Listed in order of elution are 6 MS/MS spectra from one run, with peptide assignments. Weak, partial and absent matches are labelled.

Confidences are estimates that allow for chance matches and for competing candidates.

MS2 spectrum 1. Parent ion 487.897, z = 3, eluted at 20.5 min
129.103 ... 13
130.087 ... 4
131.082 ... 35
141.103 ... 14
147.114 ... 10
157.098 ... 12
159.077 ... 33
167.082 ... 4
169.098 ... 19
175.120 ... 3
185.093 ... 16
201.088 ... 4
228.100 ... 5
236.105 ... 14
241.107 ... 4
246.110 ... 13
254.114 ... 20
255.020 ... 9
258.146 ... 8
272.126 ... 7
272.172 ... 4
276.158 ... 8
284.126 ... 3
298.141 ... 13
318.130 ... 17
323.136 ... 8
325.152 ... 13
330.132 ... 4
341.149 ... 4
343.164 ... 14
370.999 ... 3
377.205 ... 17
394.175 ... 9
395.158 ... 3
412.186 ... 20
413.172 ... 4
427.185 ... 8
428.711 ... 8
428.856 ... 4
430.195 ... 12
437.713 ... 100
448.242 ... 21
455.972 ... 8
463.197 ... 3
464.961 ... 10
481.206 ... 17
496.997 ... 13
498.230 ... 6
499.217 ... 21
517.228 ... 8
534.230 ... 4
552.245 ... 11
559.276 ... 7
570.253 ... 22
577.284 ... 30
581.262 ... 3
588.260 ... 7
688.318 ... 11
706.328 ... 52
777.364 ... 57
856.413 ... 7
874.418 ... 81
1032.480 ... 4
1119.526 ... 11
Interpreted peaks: 147.114 y1, 276.158 y2, 377.205 y3, 448.242 y4, 577.284 y5, 706.328 y6, 777.364 y7, 874.418 y8, 437.713 y8++, 1032.480 y10, 1119.526 y11, 159.077 b2, 246.110 b3, 343.164 b4, 430.195 b5, 517.228 b6, 588.260 b7, 129.103 y1-H2O, 130.087 y1-NH3, 258.146 y2-H2O, 559.276 y5-H2O, 688.318 y6-H2O, 856.413 y8-H2O, 428.711 y8-H2O++, 228.100 b3-H2O, 325.152 b4-H2O, 412.186 b5-H2O, 499.217 b6-H2O, 570.253 b7-H2O, 131.082 a2, 141.103 internal AP-CO, 157.098 internal SP-CO, 167.082 internal SP-H2O, 169.098 internal AP, 185.093 internal SP, 201.088 internal AE, 254.114 internal SPS-H2O, 272.126 internal SPS, 298.141 internal PAE, 330.132 internal AEE, 427.185 internal PAEE
Peptide: SASPSSAPAEEATEK
Est. probability: 99%
Competing matches: none

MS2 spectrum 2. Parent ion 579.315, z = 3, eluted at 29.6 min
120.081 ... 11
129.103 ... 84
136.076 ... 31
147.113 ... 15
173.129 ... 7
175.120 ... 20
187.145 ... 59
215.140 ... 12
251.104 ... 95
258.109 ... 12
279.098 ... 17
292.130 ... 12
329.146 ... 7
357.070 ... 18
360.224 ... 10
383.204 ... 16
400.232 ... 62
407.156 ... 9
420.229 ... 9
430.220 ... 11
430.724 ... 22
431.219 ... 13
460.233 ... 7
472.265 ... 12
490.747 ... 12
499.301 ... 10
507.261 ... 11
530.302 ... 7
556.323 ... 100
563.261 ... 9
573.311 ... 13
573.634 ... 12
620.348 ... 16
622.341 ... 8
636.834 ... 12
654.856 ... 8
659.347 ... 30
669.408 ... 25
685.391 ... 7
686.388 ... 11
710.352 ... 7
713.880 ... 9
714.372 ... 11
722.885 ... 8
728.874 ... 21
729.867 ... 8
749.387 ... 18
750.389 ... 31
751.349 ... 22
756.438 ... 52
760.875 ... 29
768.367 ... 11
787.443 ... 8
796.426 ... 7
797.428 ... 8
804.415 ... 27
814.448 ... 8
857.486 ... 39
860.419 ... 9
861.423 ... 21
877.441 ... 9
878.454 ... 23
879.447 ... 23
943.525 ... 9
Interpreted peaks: 175.120 y1, 400.232 y3, 499.301 y4, 556.323 y5, 669.408 y6, 756.438 y7, 857.486 y8, 722.885 y13++, 804.415 y14++, 420.229 b3, 751.349 b6, 879.447 b7, 490.747 b8++, 383.204 y3-NH3, 713.880 y13-H2O++, 714.372 y13-NH3++, 431.219 b7-H2O++, 573.311 p-H2O+++, 573.634 p-NH3+++, 258.109 internal QE, 292.130 internal YQ, 329.146 internal QEA, 136.076 Y immonium
Peptide: KYQEAMKTSLGVPQR
Est. probability: 99%
Competing matches: none

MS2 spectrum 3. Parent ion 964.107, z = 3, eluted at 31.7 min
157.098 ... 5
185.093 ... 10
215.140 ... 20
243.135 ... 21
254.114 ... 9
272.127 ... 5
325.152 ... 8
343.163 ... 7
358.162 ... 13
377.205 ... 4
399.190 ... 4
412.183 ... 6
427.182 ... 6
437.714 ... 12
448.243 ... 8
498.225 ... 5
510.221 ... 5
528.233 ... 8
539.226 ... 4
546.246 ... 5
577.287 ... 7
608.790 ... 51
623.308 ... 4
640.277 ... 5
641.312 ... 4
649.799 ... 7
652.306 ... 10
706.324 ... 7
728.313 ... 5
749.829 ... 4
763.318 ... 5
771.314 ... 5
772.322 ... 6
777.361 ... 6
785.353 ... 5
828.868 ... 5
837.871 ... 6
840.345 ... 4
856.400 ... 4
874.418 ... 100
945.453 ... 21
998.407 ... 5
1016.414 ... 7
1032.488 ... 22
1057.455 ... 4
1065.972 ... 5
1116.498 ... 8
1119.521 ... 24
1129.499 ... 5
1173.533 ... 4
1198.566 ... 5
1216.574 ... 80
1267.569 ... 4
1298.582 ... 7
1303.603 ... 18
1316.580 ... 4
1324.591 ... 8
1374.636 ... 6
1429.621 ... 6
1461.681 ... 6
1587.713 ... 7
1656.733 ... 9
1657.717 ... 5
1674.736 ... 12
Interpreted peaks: 377.205 y3, 448.243 y4, 577.287 y5, 706.324 y6, 777.361 y7, 874.418 y8, 437.714 y8++, 945.453 y9, 1032.488 y10, 1119.521 y11, 1216.574 y12, 608.790 y12++, 1303.603 y13, 652.306 y13++, 1374.636 y14, 1461.681 y15, 1065.972 y21++, 1116.498 y22++, 1324.591 y26++, 243.135 b2, 358.162 b3, 546.246 b5, 1298.582 b12, 649.799 b12++, 1429.621 b13, 1587.713 b15, 1674.736 b16, 837.871 b16++, 856.400 y8-H2O, 1198.566 y12-H2O, 427.182 b4-H2O, 528.233 b5-H2O, 641.312 b6-H2O, 749.829 b14-H2O++, 785.353 b15-H2O++, 1656.733 b16-H2O, 1657.717 b16-NH3, 828.868 b16-H2O++, 215.140 a2, 157.098 internal SP-CO, 185.093 internal SP, 254.114 internal SPS-H2O, 272.127 internal SPS, 343.163 internal SASP, 498.225 internal PAEEA
Peptide: LEDSTITGSHQQ[Deamidated]MSASPSSAPAEEATEK
Est. probability: 50%
Competing matches: LEDSTITGSHQ[Deamidated]QMSASPSSAPAEEATEK - 45%
The site of the modification is ambiguous.

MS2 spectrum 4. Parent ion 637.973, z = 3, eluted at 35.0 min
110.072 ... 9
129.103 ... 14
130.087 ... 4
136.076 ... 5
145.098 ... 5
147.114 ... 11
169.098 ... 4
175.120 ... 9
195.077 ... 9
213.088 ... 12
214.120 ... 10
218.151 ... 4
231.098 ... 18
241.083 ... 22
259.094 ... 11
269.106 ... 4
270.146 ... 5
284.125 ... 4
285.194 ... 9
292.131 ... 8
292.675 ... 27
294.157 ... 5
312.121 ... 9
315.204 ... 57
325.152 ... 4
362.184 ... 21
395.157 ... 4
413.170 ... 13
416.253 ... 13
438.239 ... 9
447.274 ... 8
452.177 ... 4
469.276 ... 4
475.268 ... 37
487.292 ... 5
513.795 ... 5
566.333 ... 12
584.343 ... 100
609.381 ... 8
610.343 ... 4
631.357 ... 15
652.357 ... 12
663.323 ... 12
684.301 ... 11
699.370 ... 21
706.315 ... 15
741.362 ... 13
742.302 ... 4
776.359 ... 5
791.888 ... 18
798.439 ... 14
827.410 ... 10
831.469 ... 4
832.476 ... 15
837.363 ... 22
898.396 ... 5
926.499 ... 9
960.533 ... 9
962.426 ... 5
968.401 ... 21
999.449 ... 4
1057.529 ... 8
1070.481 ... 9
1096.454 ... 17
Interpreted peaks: 147.114 y1, 218.151 y2, 315.204 y3, 416.253 y4, 487.292 y5, 584.343 y6, 292.675 y6++, 699.370 y7, 798.439 y8, 926.499 y9, 663.323 y12++, 741.362 y14++, 791.888 y15++, 827.410 y16++, 259.094 b2, 129.103 y1-H2O, 130.087 y1-NH3, 469.276 y5-H2O, 566.333 y6-H2O, 241.083 b2-H2O, 312.121 b3-H2O, 413.170 b4-H2O, 706.315 b7-H2O, 837.363 b8-H2O, 968.401 b9-H2O, 1096.454 b10-H2O, 231.098 a2, 169.098 internal PA, 213.088 internal DP, 269.106 internal HM, 270.146 internal PAT, 284.125 internal DPA, 294.157 internal GVH, 438.239 internal PATPA, 110.072 H immonium
Peptide: EEATGVHMMQVDPATPAK
Est. probability: 99%
Competing matches: none

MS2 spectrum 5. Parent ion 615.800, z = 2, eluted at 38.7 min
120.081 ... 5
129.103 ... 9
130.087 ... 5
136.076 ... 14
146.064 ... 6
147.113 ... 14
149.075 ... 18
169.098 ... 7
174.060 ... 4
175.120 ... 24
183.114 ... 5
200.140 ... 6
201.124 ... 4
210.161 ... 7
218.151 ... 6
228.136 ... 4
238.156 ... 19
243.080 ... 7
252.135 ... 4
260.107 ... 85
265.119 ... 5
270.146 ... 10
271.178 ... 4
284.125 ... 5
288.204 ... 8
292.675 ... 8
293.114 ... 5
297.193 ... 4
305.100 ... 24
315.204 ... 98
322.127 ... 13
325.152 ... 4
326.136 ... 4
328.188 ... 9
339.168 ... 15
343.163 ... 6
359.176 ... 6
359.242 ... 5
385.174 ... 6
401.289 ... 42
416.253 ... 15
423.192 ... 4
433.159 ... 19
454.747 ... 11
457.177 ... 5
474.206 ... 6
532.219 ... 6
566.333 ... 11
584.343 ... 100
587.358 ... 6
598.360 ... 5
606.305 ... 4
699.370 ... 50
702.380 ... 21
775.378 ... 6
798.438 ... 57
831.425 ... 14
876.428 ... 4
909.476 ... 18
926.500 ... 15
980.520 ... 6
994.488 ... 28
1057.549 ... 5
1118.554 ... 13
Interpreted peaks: 147.113 y1, 218.151 y2, 315.204 y3, 416.253 y4, 584.343 y6, 292.675 y6++, 699.370 y7, 798.438 y8, 926.500 y9, 174.060 b1, 305.100 b2, 433.159 b3, 129.103 y1-H2O, 130.087 y1-NH3, 200.140 y2-H2O, 201.124 y2-NH3, 297.193 y3-H2O, 566.333 y6-H2O, 909.476 y9-NH3, 454.747 y9-H2O++, 146.064 a1, 169.098 internal PA, 228.136 internal QV, 252.135 internal PAT-H2O, 260.107 internal MQ, 270.146 internal PAT, 284.125 internal DPA, 343.163 internal QVD, 359.176 internal MQV, 385.174 internal DPAT, 474.206 internal MQVD
Peptide: [Acetyl]-MMQVDPATPAK
Est. probability: 99%
Competing matches: none

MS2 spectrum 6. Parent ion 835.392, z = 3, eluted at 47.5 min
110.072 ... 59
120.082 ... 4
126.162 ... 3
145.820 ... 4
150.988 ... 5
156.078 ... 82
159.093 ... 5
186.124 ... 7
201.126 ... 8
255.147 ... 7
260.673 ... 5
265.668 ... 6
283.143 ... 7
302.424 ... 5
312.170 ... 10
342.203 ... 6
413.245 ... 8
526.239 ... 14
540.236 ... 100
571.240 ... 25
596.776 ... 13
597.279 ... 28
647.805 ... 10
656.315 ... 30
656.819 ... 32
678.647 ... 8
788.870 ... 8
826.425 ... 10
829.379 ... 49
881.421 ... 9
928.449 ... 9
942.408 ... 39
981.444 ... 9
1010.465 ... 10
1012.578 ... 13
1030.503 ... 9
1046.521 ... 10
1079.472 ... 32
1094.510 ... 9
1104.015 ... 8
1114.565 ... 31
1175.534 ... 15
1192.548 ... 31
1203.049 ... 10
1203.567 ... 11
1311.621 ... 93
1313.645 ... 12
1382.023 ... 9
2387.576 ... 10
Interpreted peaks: 156.078 y1, 255.147 y2, 312.170 y3, 829.379 y8, 928.449 y9, 1311.621 y13, 656.315 y13++, 1203.049 y22++, 597.279 b10++, 788.870 b14++, 647.805 y13-NH3++, 1175.534 b10-H2O, 201.126 internal TV, 283.143 internal PGQ, 110.072 H immonium, 656.819 y13++ isotope
Peptide: [Acetyl]-GDLEDLEEHLPGQTVSEEATGVH
Est. probability: 90%
Competing matches: none

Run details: The specimen is from Homo sapiens. The fragments were produced by HCD.